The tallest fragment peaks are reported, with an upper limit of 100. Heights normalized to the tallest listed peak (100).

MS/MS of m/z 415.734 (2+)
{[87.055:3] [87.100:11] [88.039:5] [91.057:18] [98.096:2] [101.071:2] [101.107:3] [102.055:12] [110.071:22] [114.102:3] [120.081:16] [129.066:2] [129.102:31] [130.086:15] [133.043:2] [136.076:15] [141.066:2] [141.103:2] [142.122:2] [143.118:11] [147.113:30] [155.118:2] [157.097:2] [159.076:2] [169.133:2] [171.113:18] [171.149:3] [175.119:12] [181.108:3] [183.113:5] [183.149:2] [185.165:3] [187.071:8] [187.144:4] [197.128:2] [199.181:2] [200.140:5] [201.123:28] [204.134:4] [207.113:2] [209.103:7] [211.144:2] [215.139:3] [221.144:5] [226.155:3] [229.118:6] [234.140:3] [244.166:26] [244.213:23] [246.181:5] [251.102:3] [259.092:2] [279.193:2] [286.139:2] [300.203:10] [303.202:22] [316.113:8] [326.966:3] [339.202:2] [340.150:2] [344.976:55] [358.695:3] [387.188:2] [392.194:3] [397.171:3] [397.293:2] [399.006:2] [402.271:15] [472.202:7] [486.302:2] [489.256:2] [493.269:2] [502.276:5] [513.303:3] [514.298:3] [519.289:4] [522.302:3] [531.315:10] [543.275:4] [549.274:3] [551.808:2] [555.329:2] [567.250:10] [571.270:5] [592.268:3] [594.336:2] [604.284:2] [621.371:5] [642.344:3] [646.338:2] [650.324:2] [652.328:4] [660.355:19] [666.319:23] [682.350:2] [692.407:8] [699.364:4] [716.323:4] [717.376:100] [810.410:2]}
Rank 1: LGEEVGVK 0.99
Modified residues: none
Backbone bonds with an ion: 7 of 7
Source protein: aspartyl aminopeptidase (EHI_021340, C4M049)
Location: 355-362
Organism: Entamoeba histolytica
Neutral mass: 829.453 Da
Stretches of unproven order: none
Annotated peaks: [(101.107, "immonium K"), (102.055, "immonium E"), (129.102, "y1-18"), (130.086, "y1-17"), (143.118, "a2"), (147.113, "y1"), (171.113, "b2"), (246.181, "y2"), (286.139, "internal EVG"), (303.202, "y3"), (316.113, "internal GEE"), (402.271, "y4"), (513.303, "y5-18"), (531.315, "y5"), (642.344, "y6-18"), (660.355, "y6"), (699.364, "y7-18"), (717.376, "y7")]

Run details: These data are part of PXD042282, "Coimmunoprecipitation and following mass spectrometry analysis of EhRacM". The origin of the sample is Entamoeba histolytica HM-1:IMSS. Experimental condition: strain: HM-1:IMSS; material: trophozoites; genotype: HA-EhRacM overexpression; treatment: DSP crosslinking; medium: BIS medium; extract: anti-HA co-immunoprecipitation eluate. The proteins were cleaved with trypsin. The spectra were recorded on Orbitrap Fusion Lumos.